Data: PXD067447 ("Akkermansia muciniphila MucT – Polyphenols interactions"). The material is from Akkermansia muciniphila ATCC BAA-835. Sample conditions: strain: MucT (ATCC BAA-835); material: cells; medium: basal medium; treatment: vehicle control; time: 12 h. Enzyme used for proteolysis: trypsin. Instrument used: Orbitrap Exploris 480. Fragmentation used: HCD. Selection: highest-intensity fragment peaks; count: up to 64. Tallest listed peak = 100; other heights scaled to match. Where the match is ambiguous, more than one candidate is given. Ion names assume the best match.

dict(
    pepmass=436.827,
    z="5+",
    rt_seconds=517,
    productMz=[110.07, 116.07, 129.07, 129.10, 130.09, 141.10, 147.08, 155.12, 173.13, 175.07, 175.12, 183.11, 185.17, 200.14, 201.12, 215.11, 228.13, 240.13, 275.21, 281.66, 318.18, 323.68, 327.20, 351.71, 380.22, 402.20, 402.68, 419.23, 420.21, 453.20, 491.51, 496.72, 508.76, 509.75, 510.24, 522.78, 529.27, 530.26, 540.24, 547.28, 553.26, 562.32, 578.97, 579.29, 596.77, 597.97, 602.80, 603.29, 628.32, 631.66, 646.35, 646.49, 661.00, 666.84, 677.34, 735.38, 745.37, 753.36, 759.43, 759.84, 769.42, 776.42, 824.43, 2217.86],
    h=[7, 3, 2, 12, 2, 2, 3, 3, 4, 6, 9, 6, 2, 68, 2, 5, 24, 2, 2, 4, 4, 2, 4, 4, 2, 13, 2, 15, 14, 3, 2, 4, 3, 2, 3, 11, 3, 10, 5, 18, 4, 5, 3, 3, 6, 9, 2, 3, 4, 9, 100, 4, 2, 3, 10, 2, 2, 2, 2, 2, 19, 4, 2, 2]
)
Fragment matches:
275.21	y2
562.32	y5
281.66	y5 2+
677.34	y6
776.42	y7
824.43	y15 2+
578.97	y16 3+
597.97	y17 3+
631.66	y18 3+
201.12	b2
596.77	b12 2+
129.10	y1-H2O
130.09	y1-NH3
183.11	b2-H2O
530.26	b11-H2O 2+
173.13	a2
110.07	Imm-H
Interpretation: ISSTGSGHHRGDLVVDSAEKK - 99%
Modifications: none; Elemental formula: C90H150N30O33; Theoretical neutral mass: 2179.0982 Da; Matched intensity: 20%; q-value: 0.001; Protein match: DNA-directed RNA polymerase subunit beta (rpoB, B2UQY2); Location: 881-901; Organism: Akkermansia muciniphila; Observed mass: 2179.099 Da; Residues the ladder does not order: I1-S2, G7-D12, L13-V14, S17-E19
Further peaks fit a co-eluting peptide: NIVQTNGK [z=2] - b2 228.13, y3 318.18, b3 327.20, y4 419.23, y5 547.28, y6 646.35, y7 759.43